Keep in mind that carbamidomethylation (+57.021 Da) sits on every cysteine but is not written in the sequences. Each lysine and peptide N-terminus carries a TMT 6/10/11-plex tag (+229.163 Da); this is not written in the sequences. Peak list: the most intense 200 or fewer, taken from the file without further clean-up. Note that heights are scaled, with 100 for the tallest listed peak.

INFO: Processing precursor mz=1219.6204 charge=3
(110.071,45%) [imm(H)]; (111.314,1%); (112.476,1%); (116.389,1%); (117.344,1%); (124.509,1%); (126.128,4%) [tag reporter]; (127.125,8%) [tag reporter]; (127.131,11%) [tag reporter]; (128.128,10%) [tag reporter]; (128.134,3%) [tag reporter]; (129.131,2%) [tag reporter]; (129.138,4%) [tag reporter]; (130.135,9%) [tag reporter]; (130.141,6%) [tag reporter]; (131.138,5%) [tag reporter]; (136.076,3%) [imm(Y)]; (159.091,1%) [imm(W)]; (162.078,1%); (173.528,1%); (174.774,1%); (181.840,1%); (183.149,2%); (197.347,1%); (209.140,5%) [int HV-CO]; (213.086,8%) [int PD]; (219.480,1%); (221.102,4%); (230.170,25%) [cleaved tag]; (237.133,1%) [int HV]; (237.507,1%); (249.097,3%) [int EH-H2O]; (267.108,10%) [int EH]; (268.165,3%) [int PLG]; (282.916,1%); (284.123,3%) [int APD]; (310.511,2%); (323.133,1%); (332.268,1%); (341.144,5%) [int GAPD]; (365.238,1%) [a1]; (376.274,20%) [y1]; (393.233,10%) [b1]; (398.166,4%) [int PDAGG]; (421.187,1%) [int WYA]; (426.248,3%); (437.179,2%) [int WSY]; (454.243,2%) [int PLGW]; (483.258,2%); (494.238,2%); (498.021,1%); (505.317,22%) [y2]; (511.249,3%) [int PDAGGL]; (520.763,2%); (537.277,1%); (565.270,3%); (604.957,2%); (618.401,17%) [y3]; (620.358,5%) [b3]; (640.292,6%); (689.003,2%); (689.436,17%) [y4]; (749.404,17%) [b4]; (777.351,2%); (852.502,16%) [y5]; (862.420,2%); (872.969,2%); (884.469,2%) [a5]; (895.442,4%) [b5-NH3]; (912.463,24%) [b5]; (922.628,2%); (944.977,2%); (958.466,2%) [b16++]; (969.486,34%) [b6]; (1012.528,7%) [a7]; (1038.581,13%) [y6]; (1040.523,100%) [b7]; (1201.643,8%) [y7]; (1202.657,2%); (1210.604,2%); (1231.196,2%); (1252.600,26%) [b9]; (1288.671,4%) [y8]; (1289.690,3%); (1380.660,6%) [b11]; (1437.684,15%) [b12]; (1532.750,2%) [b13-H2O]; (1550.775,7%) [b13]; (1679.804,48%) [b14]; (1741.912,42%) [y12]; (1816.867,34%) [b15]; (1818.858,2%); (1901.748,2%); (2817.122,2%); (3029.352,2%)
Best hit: YLNEYGAPDAGGLEHVPLGWSYWYALEK
Posterior probability: 0.99
PTMs: only the fixed ones
Theoretical neutral mass: 3655.8393 Da
Matched intensity: 90%
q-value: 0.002
Taxon: Homo sapiens
Residues the ladder does not order: L2-N3, P8-D9, A10-G11, P17-W20

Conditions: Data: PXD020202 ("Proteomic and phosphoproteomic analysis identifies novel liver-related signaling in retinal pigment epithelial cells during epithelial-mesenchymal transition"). Species: Homo sapiens. The study examines early signaling and protein abundance changes during epithelial-mesenchymal transition of human induced pluripotent stem cell-derived retinal pigment epithelium monolayers. EMT was induced by enzymatic dissociation or by co-treatment with TGF-beta and TNF-alpha, and the proteome and phosphoproteome were measured at 1 hour and 12 hours. Ten samples were multiplexed with TMT 10-plex. Experimental condition: strain: hiPSC-derived retinal pigment epithelium (from IMR-90 fibroblast iPSCs); material: cells. The digestion used trypsin. Recorded on Q Exactive. Note that fragments of known charge are reported as if singly charged.